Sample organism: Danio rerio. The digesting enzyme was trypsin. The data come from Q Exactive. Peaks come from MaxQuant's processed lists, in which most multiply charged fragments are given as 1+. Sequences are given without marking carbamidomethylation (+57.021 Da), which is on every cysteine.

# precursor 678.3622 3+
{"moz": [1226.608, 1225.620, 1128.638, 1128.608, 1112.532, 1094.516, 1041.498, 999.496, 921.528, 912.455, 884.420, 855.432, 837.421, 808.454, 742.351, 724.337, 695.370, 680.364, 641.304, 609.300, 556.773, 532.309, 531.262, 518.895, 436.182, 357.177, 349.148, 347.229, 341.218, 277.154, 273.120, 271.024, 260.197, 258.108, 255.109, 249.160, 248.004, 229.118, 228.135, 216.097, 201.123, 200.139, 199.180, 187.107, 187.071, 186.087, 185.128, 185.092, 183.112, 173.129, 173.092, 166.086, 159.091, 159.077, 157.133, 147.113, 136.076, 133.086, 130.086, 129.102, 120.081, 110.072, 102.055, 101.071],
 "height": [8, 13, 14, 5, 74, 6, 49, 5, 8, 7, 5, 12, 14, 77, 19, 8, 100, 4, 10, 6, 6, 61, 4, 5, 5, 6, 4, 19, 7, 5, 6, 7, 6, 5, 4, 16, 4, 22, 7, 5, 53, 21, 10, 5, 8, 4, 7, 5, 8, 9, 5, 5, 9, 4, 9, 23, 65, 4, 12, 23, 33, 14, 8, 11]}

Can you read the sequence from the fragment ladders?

The precursor has m/z 678.3622 and charge 3+, which gives a neutral mass of 2032.065 Da.

From a start of water plus a proton (19.018), the y ions read from the C-terminal end:
y1 147.113: +128.095 = K
y2 260.197: +113.084 = L/I
y3 347.229: +87.032 = S
y5 532.309: +185.080 = a gap (could be A + N, or G + Q, in either order)
y6 695.370: +163.061 = Y
y7 808.454: +113.084 = L/I
y8 921.528: +113.074 = L/I
MH+ - last y ion: 1111.54 = unidentified residues

We read the b series from the N-terminus, starting from a proton (1.007):
b2 229.118: +228.111 = a gap (could be D + L/I, or E + V, or M + P, in either order)
b3 357.177: +128.059 = Q
b5 641.304: +284.127 = a gap (could be F + H, in either order)
b6 742.351: +101.047 = T
b7 855.432: +113.081 = L/I
b8 912.455: +57.023 = G
b9 1041.498: +129.043 = E
b10 1112.532: +71.034 = A
b11 1225.620: +113.088 = L/I

The steps fix <gap 228.111>Q<gap 284.127>TLGEALLY<gap 185.080>SLK, where a mass stands for residues that they leave open. Read L as L or I.

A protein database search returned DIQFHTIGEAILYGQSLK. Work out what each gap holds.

The gap of 228.111 is DI, calculated 228.111.
The gap of 284.127 is FH, calculated 284.127.
The gap of 185.080 is GQ, calculated 185.080.
Whole peptide: calculated 2032.063 Da, measured 2032.065.

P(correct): 99%
Ion assignments:
147.113 → y1
260.197 → y2
347.229 → y3
532.309 → y5
695.370 → y6
808.454 → y7
921.528 → y8
229.118 → b2
357.177 → b3
641.304 → b5
742.351 → b6
855.432 → b7
912.455 → b8
1041.498 → b9
1112.532 → b10
556.773 → b10++
1225.620 → b11
129.102 → y1-H2O
130.086 → y1-NH3
724.337 → b6-H2O
837.421 → b7-H2O
1094.516 → b10-H2O
201.123 → a2
157.133 → internal AI-CO
159.077 → internal GE-CO
185.128 → internal AI
186.087 → internal GQ
187.071 → internal GE
216.097 → internal QS
249.160 → internal LY-CO
255.109 → internal GQS-H2O
258.108 → internal GEA
273.120 → internal GQS
277.154 → internal LY
349.148 → internal YGQ
436.182 → internal YGQS
101.071 → imm. Q
102.055 → imm. E
110.072 → imm. H
120.081 → imm. F
136.076 → imm. Y